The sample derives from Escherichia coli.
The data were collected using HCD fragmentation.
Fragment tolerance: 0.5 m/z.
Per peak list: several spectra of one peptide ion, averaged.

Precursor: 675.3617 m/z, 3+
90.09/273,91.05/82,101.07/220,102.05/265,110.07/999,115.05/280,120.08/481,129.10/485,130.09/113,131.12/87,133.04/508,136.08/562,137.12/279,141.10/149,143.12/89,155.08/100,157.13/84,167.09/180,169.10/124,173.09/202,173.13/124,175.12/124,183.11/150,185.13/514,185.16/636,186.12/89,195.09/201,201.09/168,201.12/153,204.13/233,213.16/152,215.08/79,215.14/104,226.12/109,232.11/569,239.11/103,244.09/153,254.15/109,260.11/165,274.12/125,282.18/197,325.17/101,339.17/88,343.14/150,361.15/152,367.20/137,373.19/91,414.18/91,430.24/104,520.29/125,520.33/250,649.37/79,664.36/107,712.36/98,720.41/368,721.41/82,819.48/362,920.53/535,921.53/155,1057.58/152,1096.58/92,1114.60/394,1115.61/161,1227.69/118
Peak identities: 232.11 -> y1, 213.16 -> b2, 373.19 -> b3, 215.14 -> y1-NH3, 195.09 -> b2-H2O, 185.16 -> a2
Plausible peptides:
1. VLC(cam)VTALGH(cam)TVAEAQK(cam)R(cam) (prob. 35%)
2. VLC(cam)VTALGHTVAE(cam)AQK(cam)R(cam) (prob. 10%)
3. VLC(cam)VTALGH(cam)TVAE(cam)AQKR(cam) (prob. 10%)